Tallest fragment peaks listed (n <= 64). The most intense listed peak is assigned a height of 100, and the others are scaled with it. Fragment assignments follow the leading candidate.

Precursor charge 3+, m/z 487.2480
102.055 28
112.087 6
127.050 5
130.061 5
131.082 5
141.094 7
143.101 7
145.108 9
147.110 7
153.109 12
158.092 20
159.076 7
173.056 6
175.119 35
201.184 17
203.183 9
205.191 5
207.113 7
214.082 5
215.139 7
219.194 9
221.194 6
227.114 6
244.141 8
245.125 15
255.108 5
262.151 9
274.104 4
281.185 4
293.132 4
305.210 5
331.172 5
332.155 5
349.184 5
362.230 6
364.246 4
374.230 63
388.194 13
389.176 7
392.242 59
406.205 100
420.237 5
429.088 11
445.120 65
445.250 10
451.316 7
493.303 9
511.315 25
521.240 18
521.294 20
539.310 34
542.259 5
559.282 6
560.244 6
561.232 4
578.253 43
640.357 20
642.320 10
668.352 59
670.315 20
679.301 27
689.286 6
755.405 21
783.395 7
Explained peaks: y(1)+ +R = 175.119 | y(2)+ +S = 262.151 | y(3)+ +S = 349.184 | y(4)+ +G = 406.205 | y(6)+ +GD = 578.253 | y(7)+ +T = 679.301 | b(1)+ +[iTRAQ8plex]-S = 392.242 | b(2)+ +F = 539.310 | b(3)+ +E = 668.352 | y(1)-NH3+ = 158.092 | y(2)-H2O+ = 244.141 | y(2)-NH3+ = 245.125 | y(3)-H2O+ = 331.172 | y(3)-NH3+ = 332.155 | y(4)-H2O+ = 388.194 | y(4)-NH3+ = 389.176 | y(6)-H2O+ = 560.244 | y(6)-NH3+ = 561.232 | a(1)+ = 364.246 | a(2)+ = 511.315 | a(3)+ = 640.357 | int(TG-CO) = 131.082 | int(TG) = 159.076 | int(GD) = 173.056 | int(LT) = 215.139 | int(TGD) = 274.104 | immonium E = 102.055 | immonium R-NH3 = 112.087 | tag ion = 305.210
Match: [iTRAQ8plex]-SFELTGDGSSR
Estimated probability: 0.99
PTMs: an iTRAQ 8-plex tag on the N-terminus | Share of listed intensity explained: 58% | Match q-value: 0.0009 | Residues whose order the peaks leave open: G6-D7

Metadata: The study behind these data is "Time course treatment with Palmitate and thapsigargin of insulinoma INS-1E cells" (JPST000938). The sample comes from Rattus rattus. Experimental condition: material: INS-1E insulinoma cells; strain: INS-1E. Protein digestion was performed with trypsin. Fragmentation: HCD; instrument: LTQ Orbitrap Velos.